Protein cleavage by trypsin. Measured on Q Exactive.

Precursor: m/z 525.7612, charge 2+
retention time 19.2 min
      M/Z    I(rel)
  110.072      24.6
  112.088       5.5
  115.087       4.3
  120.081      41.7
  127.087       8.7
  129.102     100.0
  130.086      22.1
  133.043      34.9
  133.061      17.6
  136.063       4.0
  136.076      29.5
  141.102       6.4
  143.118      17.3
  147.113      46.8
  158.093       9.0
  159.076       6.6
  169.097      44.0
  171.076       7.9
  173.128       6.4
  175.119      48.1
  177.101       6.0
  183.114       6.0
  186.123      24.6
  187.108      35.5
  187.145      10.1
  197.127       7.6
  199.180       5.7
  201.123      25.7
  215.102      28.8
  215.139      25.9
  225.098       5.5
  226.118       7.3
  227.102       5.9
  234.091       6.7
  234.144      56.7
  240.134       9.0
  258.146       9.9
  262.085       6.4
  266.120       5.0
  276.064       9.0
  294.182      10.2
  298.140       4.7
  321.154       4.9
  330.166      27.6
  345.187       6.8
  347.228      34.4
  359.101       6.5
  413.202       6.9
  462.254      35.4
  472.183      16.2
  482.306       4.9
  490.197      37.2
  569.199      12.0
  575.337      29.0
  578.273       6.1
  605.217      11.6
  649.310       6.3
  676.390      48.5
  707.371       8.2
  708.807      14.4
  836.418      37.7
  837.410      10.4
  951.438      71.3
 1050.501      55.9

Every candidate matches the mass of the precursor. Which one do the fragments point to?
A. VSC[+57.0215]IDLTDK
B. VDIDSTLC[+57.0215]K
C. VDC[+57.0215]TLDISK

C, that is, VDC[+57.0215]TLDISK. For the b and y ions, the match counts are 3 for A, 4 for B and 9 for C.

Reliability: very strong
Peak assignments: 129.102 y1-H2O+, 130.086 y1-NH3+, 133.043 immonium C(cam), 147.113 y1+, 187.108 a2+, 215.102 b2+, 234.144 y2+, 330.166 int(TLD), 347.228 y3+, 462.254 y4+, 490.197 int(DC[+57.0215]TL), 575.337 y5+, 676.390 y6+, 836.418 y7+, 951.438 y8+